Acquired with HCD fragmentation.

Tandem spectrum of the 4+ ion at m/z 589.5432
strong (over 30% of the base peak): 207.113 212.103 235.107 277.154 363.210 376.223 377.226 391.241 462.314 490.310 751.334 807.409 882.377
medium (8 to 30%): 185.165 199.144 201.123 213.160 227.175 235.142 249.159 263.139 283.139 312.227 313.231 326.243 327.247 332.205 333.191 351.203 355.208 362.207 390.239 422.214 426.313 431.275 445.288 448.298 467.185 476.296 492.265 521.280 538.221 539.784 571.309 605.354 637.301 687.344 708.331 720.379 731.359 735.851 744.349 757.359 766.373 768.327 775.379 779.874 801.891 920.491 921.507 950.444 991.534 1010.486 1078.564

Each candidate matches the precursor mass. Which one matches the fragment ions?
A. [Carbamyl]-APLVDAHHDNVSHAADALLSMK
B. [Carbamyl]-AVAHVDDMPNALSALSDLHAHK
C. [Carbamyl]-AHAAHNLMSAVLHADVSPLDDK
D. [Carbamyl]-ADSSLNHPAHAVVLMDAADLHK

B. b and y ions that find a matching peak: 1 for A, 13 for B, 0 for C and 1 for D.

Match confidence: secure, 99%
Labelled peaks: 283.14 internal PNA; 355.21 y3; 422.21 b4; 467.19 internal HVDD; 492.27 y4; 521.28 b5; 539.78 y10++; 605.35 y5; 720.38 y6; 751.33 b7; 766.37 b15-NH3++; 807.41 y7; 882.38 b8; 920.49 y8; 991.53 y9; 1078.56 y10